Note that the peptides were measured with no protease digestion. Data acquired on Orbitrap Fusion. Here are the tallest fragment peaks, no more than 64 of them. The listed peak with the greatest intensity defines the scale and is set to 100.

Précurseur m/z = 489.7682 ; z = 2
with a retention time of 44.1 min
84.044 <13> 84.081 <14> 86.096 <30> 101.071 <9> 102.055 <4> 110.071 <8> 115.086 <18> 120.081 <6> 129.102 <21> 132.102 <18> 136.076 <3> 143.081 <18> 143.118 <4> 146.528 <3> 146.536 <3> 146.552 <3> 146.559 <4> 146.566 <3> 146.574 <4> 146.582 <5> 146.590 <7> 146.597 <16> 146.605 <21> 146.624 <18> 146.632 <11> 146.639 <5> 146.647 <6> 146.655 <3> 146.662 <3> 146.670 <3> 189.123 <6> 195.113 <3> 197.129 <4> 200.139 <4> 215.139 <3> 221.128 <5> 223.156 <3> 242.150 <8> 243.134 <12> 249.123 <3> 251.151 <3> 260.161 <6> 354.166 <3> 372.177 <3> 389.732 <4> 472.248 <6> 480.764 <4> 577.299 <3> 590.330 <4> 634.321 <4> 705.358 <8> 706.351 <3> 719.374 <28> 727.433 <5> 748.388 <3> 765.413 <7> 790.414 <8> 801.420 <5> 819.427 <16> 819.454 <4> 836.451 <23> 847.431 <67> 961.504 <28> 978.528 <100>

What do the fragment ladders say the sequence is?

The precursor at m/z 489.7682, charge 2+, has a neutral mass of 977.522 Da.

y series, read from the C-terminus, beginning at water plus a proton (19.018):
y1 132.102: +113.084 = L/I
y2 260.161: +128.059 = Q
y ion 765.413: +505.252 = a gap, left open
y ion 836.451: +71.038 = A
End of the y ladder to MH+: 142.08 = a gap consistent with A + A

b series (read from the N-terminus; start 1.007, a proton):
b2 143.081: +142.074 = a gap consistent with A + A
b ion 590.330: +447.249 = a gap, left open
b ion 719.374: +129.044 = E
b ion 847.431: +128.057 = Q
MH+ - H2O - last b ion: 113.09 = L/I

Given the precursor mass, the b ion at 590.330 and the y ion at 765.413 break bonds that are 376.21 apart: a gap, left open

From these steps alone: <142.074>A<376.21>EQL. Leu and Ile weigh the same, so both are written L.

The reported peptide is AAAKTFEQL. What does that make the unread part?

142.074: AA, 142.074 by calculation
376.21: KTF, 376.211 by calculation
Total: 977.518 Da calculated, 977.522 Da from the precursor.

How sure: almost certain, 99%
What each peak is: imm(E-H2O) (84.044) | imm(K-NH3) (84.081) | imm(L/I) (86.096) | imm(Q) (101.071) | imm(E) (102.055) | a(2) (115.086) | imm(F) (120.081) | y(1) (132.102) | b(2) (143.081) | y(2)-H2O (242.150) | y(2)-NH3 (243.134) | y(2) (260.161) | y(3)-NH3 (372.177) | precursor-H2O++ (480.764) | b(6) (590.330) | b(7) (719.374) | y(6)-NH3 (748.388) | y(6) (765.413) | y(7)-NH3 (819.427) | y(7) (836.451) | b(8) (847.431) | precursor (978.528)